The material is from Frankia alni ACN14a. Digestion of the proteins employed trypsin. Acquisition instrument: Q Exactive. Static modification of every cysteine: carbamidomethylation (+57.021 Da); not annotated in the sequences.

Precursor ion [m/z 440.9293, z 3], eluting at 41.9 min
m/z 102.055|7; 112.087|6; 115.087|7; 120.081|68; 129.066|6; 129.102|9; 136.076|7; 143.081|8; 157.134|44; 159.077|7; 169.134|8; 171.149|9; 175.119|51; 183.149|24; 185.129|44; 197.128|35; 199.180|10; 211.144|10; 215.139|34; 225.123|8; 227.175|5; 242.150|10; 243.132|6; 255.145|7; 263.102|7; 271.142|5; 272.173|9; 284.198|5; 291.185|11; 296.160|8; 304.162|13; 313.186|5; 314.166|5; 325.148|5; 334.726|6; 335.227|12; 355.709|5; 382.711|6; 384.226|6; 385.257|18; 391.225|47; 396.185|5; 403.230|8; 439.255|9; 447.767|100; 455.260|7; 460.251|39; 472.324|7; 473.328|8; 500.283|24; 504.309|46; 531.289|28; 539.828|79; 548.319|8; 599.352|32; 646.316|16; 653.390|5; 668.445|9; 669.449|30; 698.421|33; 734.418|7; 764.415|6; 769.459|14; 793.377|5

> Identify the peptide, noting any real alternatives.
1) ELALLAELHRR	very strong

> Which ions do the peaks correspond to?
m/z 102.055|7 a1; 112.087|6 imm. R-NH3; 115.087|7 unknown; 120.081|68 unknown; 129.066|6 unknown; 129.102|9 unknown; 136.076|7 unknown; 143.081|8 unknown; 157.134|44 unknown; 159.077|7 unknown; 169.134|8 unknown; 171.149|9 unknown; 175.119|51 y1; 183.149|24 unknown; 185.129|44 unknown; 197.128|35 unknown; 199.180|10 unknown; 211.144|10 unknown; 215.139|34 a2; 225.123|8 b2-H2O; 227.175|5 unknown; 242.150|10 unknown; 243.132|6 b2; 255.145|7 unknown; 263.102|7 unknown; 271.142|5 unknown; 272.173|9 unknown; 284.198|5 unknown; 291.185|11 y4 2+; 296.160|8 b3-H2O; 304.162|13 unknown; 313.186|5 unknown; 314.166|5 unknown; 325.148|5 unknown; 334.726|6 unknown; 335.227|12 unknown; 355.709|5 y5 2+; 382.711|6 y6-NH3 2+; 384.226|6 unknown; 385.257|18 unknown; 391.225|47 y6 2+; 396.185|5 unknown; 403.230|8 unknown; 439.255|9 y7-NH3 2+; 447.767|100 y7 2+; 455.260|7 unknown; 460.251|39 unknown; 472.324|7 unknown; 473.328|8 unknown; 500.283|24 unknown; 504.309|46 y8 2+; 531.289|28 unknown; 539.828|79 y9 2+; 548.319|8 unknown; 599.352|32 unknown; 646.316|16 unknown; 653.390|5 unknown; 668.445|9 unknown; 669.449|30 unknown; 698.421|33 unknown; 734.418|7 unknown; 764.415|6 y6-NH3; 769.459|14 unknown; 793.377|5 unknown
Apparently also in the isolation window: LAVVDLPR, charge 2, m/z 441.77; its peaks: 185.129 b2 | 272.173 y2 | 284.198 b3 | 385.257 y3 | 500.283 y4 | 599.352 y5 | 698.421 y6 | 769.459 y7